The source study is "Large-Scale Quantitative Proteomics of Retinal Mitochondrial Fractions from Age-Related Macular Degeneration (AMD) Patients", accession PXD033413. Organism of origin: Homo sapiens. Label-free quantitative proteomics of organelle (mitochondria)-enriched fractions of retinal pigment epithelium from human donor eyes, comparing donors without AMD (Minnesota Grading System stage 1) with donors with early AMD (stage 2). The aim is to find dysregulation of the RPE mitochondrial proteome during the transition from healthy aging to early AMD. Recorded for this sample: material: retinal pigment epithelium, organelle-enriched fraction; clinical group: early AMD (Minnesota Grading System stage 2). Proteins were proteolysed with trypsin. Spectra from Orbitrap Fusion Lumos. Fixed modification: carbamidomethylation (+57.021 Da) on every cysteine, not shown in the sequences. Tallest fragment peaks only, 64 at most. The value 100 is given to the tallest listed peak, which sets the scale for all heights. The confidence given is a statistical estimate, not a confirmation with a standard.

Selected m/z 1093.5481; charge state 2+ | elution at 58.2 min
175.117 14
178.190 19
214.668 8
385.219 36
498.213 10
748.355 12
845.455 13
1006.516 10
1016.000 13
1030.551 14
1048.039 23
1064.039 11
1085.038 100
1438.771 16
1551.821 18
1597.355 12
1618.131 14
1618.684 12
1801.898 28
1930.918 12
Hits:
1. RVEPVCSGLQAQILHCYR 90%
Formula: C93H152N30O27S2 | Theoretical neutral mass: 2185.0885 Da | Precursor error: -3.1 ppm | Bonds covered: 6 of 17 | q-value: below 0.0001 | Protein: MICOS complex subunit MIC25 (CHCHD6, Q9BRQ6) | Organism: Homo sapiens | Measured neutral mass: 2185.082 Da
Peak annotations:
- y1, 175.117
- b3, 385.219
- y3, 498.213
- y5, 748.355
- b17++, 1006.516
- p-NH3++, 1085.038
- b13, 1438.771
- b14, 1551.821
- y15, 1801.898
- y16, 1930.918